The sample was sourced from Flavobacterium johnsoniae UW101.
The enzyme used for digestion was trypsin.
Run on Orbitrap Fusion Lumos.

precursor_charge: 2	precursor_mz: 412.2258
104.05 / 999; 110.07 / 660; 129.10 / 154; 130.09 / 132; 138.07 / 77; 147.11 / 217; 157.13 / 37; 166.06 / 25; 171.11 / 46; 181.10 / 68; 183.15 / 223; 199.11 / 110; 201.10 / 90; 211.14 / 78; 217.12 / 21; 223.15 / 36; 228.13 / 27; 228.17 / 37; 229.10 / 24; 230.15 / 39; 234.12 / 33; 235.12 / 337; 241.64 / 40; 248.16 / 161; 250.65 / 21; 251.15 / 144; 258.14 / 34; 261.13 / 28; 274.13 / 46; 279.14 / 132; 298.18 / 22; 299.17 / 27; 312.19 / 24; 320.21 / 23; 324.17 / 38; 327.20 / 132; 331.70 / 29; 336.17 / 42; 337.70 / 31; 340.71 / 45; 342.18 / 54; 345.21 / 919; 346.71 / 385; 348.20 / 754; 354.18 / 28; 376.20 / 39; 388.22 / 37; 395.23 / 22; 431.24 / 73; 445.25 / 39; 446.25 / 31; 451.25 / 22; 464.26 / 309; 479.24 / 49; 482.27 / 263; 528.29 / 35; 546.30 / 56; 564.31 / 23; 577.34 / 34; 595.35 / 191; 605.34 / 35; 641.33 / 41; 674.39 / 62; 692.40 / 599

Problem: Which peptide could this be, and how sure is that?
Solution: {"MPLHPTK": "very strong"}

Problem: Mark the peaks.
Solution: 104.05 = immonium M, 110.07 = immonium H, 129.10 = y1-H2O, 130.09 = y1-NH3, 147.11 = y1, 171.11 = PT-CO internal, 181.10 = PT-H2O internal, 183.15 = PL-CO internal, 199.11 = PT internal, 201.10 = a2, 211.14 = PL internal, 223.15 = LH-CO internal, 229.10 = b2, 230.15 = y2-H2O, 235.12 = HP internal, 241.64 = y4++, 248.16 = y2, 251.15 = LH internal, 298.18 = y5++, 324.17 = b3-H2O, 327.20 = y3-H2O, 336.17 = HPT internal, 337.70 = y6-H2O++, 342.18 = b3, 345.21 = y3, 346.71 = y6++, 348.20 = PLH internal, 445.25 = PLHP internal, 451.25 = a4, 464.26 = y4-H2O, 479.24 = b4, 482.27 = y4, 546.30 = PLHPT internal, 577.34 = y5-H2O, 595.35 = y5, 674.39 = y6-H2O, 692.40 = y6

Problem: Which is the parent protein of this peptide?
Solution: Phosphoenolpyruvate carboxykinase (ATP) (pckA, A5FK68), residues 404 to 410.

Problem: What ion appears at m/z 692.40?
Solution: For m/z 692.40, the assignment is y6: the last 6 residues (PLHPTK), charge 1+.

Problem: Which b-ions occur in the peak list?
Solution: b2, b3 and b4.

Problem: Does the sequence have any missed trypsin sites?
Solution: It has none.